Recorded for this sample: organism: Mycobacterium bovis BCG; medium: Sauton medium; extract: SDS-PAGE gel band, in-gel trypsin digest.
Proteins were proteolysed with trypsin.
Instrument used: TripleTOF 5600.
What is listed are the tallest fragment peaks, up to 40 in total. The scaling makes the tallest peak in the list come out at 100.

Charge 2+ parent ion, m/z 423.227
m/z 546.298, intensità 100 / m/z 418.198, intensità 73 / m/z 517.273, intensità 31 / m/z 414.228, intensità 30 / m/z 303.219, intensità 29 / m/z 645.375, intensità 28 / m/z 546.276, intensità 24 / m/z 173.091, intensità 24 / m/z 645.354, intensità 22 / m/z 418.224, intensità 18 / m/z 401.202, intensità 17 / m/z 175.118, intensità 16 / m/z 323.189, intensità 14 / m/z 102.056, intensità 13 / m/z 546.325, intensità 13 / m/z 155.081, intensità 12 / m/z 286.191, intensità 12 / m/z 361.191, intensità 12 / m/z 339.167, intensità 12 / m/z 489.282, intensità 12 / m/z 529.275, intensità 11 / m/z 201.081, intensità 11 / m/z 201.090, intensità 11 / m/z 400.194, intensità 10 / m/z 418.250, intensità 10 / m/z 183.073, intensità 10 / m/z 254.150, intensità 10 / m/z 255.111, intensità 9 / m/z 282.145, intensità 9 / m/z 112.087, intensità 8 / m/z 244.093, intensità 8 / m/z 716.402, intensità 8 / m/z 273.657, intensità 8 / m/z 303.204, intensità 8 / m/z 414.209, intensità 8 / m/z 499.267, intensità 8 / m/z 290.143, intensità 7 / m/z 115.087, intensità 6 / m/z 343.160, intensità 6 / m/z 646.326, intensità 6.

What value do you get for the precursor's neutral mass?
Mass (neutral) 844.439 Da, computed as (m/z − 1.00728) × 2.

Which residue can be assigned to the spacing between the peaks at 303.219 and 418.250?
The separation is 115.031, consistent with aspartate (D) at residue mass 115.027.

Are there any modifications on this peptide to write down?
No reportable modification.

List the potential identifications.
#1 EAVGADRK | very high

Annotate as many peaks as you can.
- a1, 102.056
- imm. R-NH3, 112.087
- a2, 173.091
- b2-H2O, 183.073
- b2, 201.090
- int. GAD, 244.093
- y5++, 273.657
- b3-H2O, 282.145
- y2-NH3, 286.191
- y2, 303.219
- y6++, 323.189
- b4-H2O, 339.167
- int. VGAD, 343.160
- int. GADR, 400.194
- parent-H2O++, 414.228
- y3, 418.250
- y4, 489.282
- y5-NH3, 529.275
- y5, 546.298
- y6, 645.375
- y7, 716.402